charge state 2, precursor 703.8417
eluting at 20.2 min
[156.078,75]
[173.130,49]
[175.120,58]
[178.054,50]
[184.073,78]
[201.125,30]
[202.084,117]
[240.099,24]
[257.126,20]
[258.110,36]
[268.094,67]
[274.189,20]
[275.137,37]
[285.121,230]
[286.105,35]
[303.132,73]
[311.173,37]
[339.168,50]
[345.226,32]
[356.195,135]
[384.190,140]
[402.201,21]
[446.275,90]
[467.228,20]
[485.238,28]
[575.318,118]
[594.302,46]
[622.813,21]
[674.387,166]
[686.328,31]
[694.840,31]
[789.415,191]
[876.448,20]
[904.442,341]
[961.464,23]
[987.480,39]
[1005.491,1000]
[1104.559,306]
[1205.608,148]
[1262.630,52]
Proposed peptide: (cam)-SGTVTDDVETAVR - fairly confident, 85% / none of these - doubtful, 15%
Modifications: carbamidomethylation on the N-terminus; Chemical formula: C56H95N17O25; Theoretical neutral mass: 1405.6685 Da; Cleavages seen: 12 of 12; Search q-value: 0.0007; Organism: Kuenenia stuttgartiensis; Neutral mass: 1405.669 Da; Order not shown by the fragments: none
Fragment matches: 173.13 is internal TV-CO, 175.12 is y1, 184.07 is b2-H2O, 201.13 is internal TV, 202.08 is b2, 274.19 is y2, 275.14 is a3, 285.12 is b3-H2O, 303.13 is b3, 345.23 is y3, 384.19 is b4-H2O, 402.20 is b4, 446.28 is y4, 485.24 is b5-H2O, 575.32 is y5, 594.30 is y11-H2O²⁺, 622.81 is y12-H2O²⁺, 674.39 is y6, 694.84 is p-H2O²⁺, 789.42 is y7, 904.44 is y8, 987.48 is y9-H2O, 1005.49 is y9, 1104.56 is y10, 1205.61 is y11, 1262.63 is y12

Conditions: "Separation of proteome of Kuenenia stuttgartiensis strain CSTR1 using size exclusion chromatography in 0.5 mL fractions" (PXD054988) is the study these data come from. Organism(s): Candidatus Kuenenia stuttgartensis. Enzyme: trypsin. Instrument: Orbitrap Fusion; fragmentation: HCD.